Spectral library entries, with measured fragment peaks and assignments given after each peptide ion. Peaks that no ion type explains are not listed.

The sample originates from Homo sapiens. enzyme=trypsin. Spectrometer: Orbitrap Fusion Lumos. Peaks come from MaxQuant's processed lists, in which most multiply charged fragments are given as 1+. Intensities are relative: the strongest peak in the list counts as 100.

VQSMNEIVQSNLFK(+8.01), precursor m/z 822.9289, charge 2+
120.08	8	immonium F
137.12	4	y1-H2O
211.11	6	b2-NH3
216.10	6	internal QS
228.13	27	b2
302.20	4	y2
315.17	16	b3
462.16	5	internal SMNE
616.36	15	y5
727.39	4	y6-NH3
744.41	22	y6
764.39	7	y13-H2O^2+
814.42	8	prec-NH3^2+
843.48	37	y7
956.57	26	y8
1011.49	12	b9-H2O
1085.61	6	y9
1098.52	44	b10-H2O
1199.65	41	y10
1330.68	8	y11
1417.73	100	y12
Confidence: 99%

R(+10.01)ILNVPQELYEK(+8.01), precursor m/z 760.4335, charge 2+
136.08	2	immonium Y
137.12	1	y1-H2O
155.13	2	y1
284.17	2	y2
355.16	1	internal PQE
447.24	3	y3
480.78	2	b8^2+
507.33	1	b4
606.40	4	b5
831.51	2	b7
914.48	2	y7
960.56	6	b8
1073.64	5	b9
1236.71	5	b10
1365.75	4	b11
1519.87	100	prec
Confidence: 99%

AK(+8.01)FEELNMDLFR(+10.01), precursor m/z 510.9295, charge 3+
120.08	13	immonium F
185.13	15	y1
208.15	8	b2
223.14	4	y3^2+
228.13	3	internal LN
249.12	4	internal FE-CO
277.12	6	internal FE
307.16	2	b5^2+
332.20	33	y2
355.22	3	b3
406.16	10	internal FEE
445.28	74	y3
484.26	6	b4
542.30	3	y4-H2O
560.31	100	y4
595.30	5	b5-H2O
613.31	31	b5
691.35	61	y5
708.38	8	b6-H2O
726.39	20	b6
788.37	17	y6-NH3
805.39	39	y6
823.41	10	b7-NH3
840.44	26	b7
1069.47	10	b9-NH3
1086.51	2	b9
Confidence: 98%